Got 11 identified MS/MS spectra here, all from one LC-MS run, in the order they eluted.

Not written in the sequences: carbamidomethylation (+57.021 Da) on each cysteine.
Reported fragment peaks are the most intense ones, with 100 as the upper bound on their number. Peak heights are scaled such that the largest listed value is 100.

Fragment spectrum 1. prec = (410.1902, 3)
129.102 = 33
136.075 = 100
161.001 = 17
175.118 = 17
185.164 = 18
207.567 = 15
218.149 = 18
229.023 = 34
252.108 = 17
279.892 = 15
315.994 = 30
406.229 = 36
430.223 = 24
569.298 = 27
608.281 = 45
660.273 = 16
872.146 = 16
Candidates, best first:
1. GGHYSSAYSTAK - 0.90
Mods: none | Theoretical neutral mass: 1227.5520 Da | Backbone bonds with an ion: 4 of 11
Fragment ions: y2 218.15; y4 406.23; b3 252.11; b7 660.27; y1-H2O 129.10; imm(Y) 136.08

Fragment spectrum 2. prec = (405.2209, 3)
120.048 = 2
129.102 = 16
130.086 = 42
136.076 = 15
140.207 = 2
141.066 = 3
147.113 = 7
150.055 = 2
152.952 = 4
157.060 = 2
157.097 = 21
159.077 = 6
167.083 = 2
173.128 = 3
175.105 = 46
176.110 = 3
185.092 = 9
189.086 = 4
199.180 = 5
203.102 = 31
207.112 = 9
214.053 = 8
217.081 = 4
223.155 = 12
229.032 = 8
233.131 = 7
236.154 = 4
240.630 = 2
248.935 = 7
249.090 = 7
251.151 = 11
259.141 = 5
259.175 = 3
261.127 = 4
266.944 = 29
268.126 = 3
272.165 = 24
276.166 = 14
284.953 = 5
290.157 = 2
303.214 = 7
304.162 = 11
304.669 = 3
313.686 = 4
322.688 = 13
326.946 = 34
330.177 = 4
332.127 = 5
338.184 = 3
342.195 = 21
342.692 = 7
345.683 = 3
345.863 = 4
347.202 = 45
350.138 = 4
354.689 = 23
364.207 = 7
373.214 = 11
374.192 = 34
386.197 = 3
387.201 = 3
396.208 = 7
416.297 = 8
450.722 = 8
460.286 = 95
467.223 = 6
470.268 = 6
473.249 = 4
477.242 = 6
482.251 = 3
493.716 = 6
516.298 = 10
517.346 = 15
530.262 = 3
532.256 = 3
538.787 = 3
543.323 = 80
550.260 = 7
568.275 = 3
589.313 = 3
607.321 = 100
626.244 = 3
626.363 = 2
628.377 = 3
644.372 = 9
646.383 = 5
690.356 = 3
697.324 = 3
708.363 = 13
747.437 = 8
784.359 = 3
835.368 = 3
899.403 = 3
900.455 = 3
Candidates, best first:
1. HISETETLKR - 0.90
Mods: none | Theoretical neutral mass: 1212.6463 Da | Backbone bonds with an ion: 7 of 9
Fragment ions: y2 303.21; y3 416.30; y4 517.35; y4^2 259.18; y5 646.38; y6 747.44; y8^2 482.25; b2 251.15; b3 338.18; b4 467.22; b5 568.28; b6 697.32; y5-H2O 628.38; y8-H2O^2 473.25; b5-H2O 550.26; a2 223.16

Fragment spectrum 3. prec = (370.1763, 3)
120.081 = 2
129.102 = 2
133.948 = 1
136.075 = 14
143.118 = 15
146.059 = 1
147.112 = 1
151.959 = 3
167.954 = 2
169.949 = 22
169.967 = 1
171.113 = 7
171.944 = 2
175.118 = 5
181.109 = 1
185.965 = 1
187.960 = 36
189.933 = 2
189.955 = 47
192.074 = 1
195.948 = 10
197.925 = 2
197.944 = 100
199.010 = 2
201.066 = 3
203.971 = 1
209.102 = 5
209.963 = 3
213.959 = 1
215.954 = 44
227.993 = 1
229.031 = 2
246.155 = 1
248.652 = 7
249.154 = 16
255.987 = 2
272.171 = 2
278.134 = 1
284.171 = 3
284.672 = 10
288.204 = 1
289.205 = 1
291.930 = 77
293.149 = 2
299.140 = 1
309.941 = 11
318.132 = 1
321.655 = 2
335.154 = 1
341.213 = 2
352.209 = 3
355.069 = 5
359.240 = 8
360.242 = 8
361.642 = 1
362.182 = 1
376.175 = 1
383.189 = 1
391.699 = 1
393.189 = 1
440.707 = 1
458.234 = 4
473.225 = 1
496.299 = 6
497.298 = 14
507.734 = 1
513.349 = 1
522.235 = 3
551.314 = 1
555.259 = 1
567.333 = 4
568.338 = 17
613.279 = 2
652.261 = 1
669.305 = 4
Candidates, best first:
1. YYINHNER - 0.90
Mods: none | Theoretical neutral mass: 1107.5098 Da | Backbone bonds with an ion: 5 of 7
Fragment ions: y1 175.12; y4 555.26; y4^2 278.13; y5 669.31; y5^2 335.15; y6^2 391.70; y7^2 473.23; y6-NH3^2 383.19; a2 299.14; imm(Y) 136.08

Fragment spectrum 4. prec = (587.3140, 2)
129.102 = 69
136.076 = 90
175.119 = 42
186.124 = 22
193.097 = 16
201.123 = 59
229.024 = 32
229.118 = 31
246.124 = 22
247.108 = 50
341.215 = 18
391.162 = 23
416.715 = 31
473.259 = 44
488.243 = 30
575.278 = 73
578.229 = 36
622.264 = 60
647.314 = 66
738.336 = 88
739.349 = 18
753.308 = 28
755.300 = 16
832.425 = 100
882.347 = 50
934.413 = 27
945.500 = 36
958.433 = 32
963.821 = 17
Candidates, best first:
1. DLLGKDQTQR - 0.90
Mods: none | Theoretical neutral mass: 1172.6149 Da | Backbone bonds with an ion: 4 of 9
Fragment ions: y1 175.12; y5 647.31; y7 832.43; y7^2 416.72; y8 945.50; y8^2 473.26; b2 229.12; a2 201.12

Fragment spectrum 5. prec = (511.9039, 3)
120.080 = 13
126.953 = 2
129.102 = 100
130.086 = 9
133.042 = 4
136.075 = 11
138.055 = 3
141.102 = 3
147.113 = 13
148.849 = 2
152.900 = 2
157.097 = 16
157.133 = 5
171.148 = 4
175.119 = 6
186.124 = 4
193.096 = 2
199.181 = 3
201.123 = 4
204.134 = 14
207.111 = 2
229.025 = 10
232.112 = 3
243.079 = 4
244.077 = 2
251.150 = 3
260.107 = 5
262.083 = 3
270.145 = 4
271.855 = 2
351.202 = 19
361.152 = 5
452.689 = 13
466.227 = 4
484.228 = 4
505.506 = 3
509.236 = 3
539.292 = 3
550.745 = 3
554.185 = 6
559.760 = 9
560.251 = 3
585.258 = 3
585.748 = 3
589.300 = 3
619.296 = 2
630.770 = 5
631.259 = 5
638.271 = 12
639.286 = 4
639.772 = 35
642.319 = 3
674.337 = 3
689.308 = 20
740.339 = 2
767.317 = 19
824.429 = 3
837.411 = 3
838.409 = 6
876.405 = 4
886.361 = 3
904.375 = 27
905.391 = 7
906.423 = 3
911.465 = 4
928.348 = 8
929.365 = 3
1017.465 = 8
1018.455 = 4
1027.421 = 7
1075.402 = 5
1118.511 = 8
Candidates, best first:
1. GVVCTLHEGDDFGK - 0.99
Mods: only the fixed ones | Theoretical neutral mass: 1532.6929 Da | Backbone bonds with an ion: 11 of 13
Fragment ions: y1 147.11; y2 204.13; y3 351.20; y4 466.23; y6 638.27; y7 767.32; y8 904.38; y8^2 452.69; y9 1017.47; y9^2 509.24; y10 1118.51; y10^2 559.76; y11^2 639.77; y12^2 689.31; b2 157.10; y1-NH3 130.09; y2-H2O 186.12; y8-H2O 886.36; y10-H2O^2 550.75; y11-H2O^2 630.77; y11-NH3^2 631.26; a2 129.10; internal-VC-CO 232.11; internal-LH 251.15; internal-VC 260.11; internal-CT 262.08; internal-VCT 361.15; imm(F) 120.08; imm(C(cam)) 133.04

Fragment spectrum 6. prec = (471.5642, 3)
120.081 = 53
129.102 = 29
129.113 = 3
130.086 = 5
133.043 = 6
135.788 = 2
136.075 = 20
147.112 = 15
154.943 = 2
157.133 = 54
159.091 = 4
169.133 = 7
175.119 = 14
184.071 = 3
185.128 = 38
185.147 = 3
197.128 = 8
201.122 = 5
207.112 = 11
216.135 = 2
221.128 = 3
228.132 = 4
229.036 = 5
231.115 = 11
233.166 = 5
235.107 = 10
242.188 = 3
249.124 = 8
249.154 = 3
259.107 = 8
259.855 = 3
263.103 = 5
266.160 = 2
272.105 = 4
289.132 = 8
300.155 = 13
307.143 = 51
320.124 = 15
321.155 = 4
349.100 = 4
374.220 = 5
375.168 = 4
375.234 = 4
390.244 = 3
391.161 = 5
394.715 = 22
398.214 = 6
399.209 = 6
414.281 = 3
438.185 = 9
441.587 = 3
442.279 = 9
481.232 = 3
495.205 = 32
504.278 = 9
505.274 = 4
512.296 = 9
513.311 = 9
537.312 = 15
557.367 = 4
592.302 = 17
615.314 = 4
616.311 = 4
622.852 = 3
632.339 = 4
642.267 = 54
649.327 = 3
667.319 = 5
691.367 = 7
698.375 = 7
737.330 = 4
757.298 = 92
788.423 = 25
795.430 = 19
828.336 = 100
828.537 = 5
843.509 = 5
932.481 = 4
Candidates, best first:
1. EFGSGFPVSDSKR - 0.99
Mods: none | Theoretical neutral mass: 1411.6732 Da | Backbone bonds with an ion: 6 of 12
Fragment ions: y1 175.12; y3 390.24; y4 505.27; y5 592.30; y6 691.37; y7 788.42; y7^2 394.72; b2-H2O 259.11; a2 249.12; imm(F) 120.08; imm(R) 129.11
Likely co-fragmented peptide: IADFGMCK (2+, m/z 471.21): y1 147.11; b2 185.13; b3 300.16; y2 307.14; y3 438.19; y4 495.21; y5 642.27; y6 757.30; y7 828.34

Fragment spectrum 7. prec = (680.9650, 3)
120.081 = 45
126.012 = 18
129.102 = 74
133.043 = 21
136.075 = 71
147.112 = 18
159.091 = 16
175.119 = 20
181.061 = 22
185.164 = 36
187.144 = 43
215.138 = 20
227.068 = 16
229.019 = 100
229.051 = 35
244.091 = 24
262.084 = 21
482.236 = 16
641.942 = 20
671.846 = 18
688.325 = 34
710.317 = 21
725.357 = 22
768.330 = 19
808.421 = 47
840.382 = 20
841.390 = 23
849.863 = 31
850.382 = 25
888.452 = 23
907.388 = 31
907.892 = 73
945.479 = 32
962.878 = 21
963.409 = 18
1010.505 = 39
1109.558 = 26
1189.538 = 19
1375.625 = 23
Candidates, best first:
1. VQDYCWEDHGYSLVNR - 0.99
Mods: only the fixed ones | Theoretical neutral mass: 2039.8796 Da | Backbone bonds with an ion: 8 of 15
Fragment ions: y1 175.12; y7 808.42; y8 945.48; y10 1189.54; y11 1375.63; y11^2 688.33; y12^2 768.33; y13^2 849.86; y14^2 907.39; y15-NH3^2 962.88; imm(C(cam)) 133.04; imm(Y) 136.08; imm(W) 159.09

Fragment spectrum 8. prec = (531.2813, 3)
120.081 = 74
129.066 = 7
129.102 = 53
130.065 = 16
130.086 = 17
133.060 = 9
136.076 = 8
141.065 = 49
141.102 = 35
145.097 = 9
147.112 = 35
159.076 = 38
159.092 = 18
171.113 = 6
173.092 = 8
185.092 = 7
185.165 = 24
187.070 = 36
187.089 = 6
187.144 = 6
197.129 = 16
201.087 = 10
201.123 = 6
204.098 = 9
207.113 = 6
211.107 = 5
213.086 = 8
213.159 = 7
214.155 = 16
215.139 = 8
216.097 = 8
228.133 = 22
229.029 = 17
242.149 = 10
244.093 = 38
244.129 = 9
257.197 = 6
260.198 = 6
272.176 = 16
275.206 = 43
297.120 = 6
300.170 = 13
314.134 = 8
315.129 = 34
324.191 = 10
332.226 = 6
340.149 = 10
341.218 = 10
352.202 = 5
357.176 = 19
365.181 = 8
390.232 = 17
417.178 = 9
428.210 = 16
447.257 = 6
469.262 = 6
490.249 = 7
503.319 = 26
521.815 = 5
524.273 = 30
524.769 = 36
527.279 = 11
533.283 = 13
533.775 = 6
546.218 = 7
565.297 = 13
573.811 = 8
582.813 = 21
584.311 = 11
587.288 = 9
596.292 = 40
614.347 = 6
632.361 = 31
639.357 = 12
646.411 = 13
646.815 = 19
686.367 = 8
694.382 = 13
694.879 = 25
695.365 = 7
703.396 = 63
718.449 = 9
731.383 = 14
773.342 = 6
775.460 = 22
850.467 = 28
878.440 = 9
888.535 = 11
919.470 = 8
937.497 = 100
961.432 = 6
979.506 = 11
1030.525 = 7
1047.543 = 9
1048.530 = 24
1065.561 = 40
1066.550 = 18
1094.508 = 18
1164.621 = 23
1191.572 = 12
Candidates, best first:
1. ADQLVQSFAELDKK - 0.99
Mods: none | Theoretical neutral mass: 1590.8253 Da | Backbone bonds with an ion: 12 of 13
Fragment ions: y1 147.11; y2 275.21; y3 390.23; y4 503.32; y5 632.36; y6 703.40; y6^2 352.20; y7 850.47; y8 937.50; y9 1065.56; y9^2 533.28; y10 1164.62; y10^2 582.81; y11^2 639.36; y12^3 469.26; b2 187.07; b3 315.13; b4 428.21; b5 527.28; y1-H2O 129.10; y1-NH3 130.09; y2-H2O 257.20; y5-H2O 614.35; y6-NH3 686.37; y8-H2O 919.47; y9-H2O 1047.54; y9-NH3 1048.53; y9-H2O^2 524.27; y9-NH3^2 524.77; y10-H2O^2 573.81; y12-H2O^2 694.38; y12-NH3^2 694.88; b3-H2O 297.12; a2 159.08; internal-AE-CO 173.09; internal-LV-CO 185.17; internal-AE 201.09; internal-LV 213.16; internal-QL-CO 214.16; internal-QS 216.10; internal-VQ 228.13; internal-QL 242.15; internal-DQ 244.09; internal-DK 244.13; internal-QLV 341.22; internal-DQL 357.18; imm(F) 120.08

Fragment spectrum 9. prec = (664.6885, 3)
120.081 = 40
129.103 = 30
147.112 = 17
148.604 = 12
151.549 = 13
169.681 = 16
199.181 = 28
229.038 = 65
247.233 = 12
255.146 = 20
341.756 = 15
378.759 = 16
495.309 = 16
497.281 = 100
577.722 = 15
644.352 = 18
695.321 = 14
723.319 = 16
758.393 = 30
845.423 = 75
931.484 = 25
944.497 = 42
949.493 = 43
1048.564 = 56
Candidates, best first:
1. LLCGPHASIVVSNFPQPR - 0.90
Mods: only the fixed ones | Theoretical neutral mass: 1991.0411 Da | Backbone bonds with an ion: 6 of 17
Fragment ions: y4 497.28; y5 644.35; y6 758.39; y7 845.42; y8 944.50; b9 949.49; b10 1048.56; y2-NH3 255.15; b9-H2O 931.48; a2 199.18; imm(F) 120.08

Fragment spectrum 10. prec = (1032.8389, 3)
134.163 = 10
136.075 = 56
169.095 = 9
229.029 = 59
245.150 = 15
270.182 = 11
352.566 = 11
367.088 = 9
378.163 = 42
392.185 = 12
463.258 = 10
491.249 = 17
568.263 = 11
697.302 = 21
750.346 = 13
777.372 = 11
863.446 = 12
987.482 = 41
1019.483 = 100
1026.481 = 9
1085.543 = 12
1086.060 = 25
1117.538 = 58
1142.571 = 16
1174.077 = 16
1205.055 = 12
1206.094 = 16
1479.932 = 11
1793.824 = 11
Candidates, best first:
1. VDYIMQLPVPM[+15.9949]DAALNKEELLEYEEK - 0.90
Mods: oxidation on M11 | Theoretical neutral mass: 3095.5083 Da | Backbone bonds with an ion: 7 of 25
Fragment ions: y4 568.26; y5 697.30; y17^2 1019.48; y19^2 1117.54; y20^2 1174.08; b3 378.16; b4 491.25; b6 750.35; y17-CH4SO^2 987.48; y19-CH4SO^2 1085.54; imm(Y) 136.08

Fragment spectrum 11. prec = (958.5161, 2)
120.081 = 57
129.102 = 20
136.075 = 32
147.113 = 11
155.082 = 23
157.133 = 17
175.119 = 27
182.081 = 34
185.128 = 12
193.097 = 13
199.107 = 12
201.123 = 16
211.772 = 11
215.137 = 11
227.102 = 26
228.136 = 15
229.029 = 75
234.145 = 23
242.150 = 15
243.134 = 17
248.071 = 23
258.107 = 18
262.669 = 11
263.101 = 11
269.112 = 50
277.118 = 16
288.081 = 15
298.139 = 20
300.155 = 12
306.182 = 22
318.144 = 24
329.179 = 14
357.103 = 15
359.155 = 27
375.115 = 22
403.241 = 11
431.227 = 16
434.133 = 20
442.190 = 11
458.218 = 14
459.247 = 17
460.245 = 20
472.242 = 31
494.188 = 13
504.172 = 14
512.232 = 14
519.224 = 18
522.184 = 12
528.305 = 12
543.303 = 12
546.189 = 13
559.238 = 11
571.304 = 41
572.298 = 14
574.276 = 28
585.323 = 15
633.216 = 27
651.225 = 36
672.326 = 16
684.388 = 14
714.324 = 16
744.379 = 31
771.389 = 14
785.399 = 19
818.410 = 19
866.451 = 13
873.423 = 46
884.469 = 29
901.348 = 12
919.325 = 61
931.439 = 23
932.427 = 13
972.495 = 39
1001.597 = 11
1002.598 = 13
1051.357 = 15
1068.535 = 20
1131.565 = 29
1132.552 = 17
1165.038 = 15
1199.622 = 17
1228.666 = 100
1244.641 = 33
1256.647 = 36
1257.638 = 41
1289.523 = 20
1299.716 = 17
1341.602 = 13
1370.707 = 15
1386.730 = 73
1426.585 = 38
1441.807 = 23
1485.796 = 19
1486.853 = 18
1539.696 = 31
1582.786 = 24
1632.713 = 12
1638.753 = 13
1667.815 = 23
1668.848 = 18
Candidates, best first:
1. GPYLVSAPLSTIINWER - 0.90
Mods: none | Theoretical neutral mass: 1915.0203 Da | Backbone bonds with an ion: 7 of 16
Fragment ions: y1 175.12; y10 1228.67; y11 1299.72; y12 1386.73; y13 1485.80; b2 155.08; b3 318.14; b4 431.23; imm(Y) 136.08

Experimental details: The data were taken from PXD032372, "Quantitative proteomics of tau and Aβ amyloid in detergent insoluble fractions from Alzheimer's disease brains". The sample material stems from Homo sapiens. Experimental condition: material: frontal cortex; clinical group: Alzheimer's disease. Digestion was done with trypsin. The mass spectrometer used was Orbitrap Eclipse, with HCD as the fragmentation method.